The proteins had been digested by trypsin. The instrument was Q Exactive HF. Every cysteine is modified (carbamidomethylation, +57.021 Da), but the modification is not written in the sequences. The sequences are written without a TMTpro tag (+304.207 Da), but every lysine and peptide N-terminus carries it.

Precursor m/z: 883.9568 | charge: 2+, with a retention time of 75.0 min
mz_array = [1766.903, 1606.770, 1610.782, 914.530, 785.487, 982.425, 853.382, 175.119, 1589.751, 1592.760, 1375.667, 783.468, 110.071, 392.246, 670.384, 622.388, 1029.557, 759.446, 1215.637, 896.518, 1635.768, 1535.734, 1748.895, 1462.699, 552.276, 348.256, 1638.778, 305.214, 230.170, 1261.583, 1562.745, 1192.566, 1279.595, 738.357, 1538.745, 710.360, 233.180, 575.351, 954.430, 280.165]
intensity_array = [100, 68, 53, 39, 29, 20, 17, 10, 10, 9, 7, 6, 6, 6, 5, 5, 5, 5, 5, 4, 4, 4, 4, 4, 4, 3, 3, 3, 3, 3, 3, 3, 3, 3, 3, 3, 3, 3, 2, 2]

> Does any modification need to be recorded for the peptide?
No reportable modification.

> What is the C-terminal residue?
Residue: arginine (R).

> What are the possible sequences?
SCWDEPLSITVR, almost certain, 99%

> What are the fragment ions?
175.119	y1
575.351	y5
785.487	y7
914.530	y8
1029.557	y9
1215.637	y10
1375.667	y11
392.246	b1
552.276	b2
738.357	b3
853.382	b4
982.425	b5
1192.566	b7
1279.595	b8
896.518	y8-H2O
1261.583	b8-H2O
710.360	a3
954.430	a5
1766.903	precursor
305.214	whole tag

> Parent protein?
Acyl-coenzyme A thioesterase 1 (Acot1, O88267), residues 13 to 24; the same sequence is also encoded elsewhere (other genes: 4).

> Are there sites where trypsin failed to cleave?
None present.

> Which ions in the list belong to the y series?
y1, y5, y7, y8, y9, y10 and y11.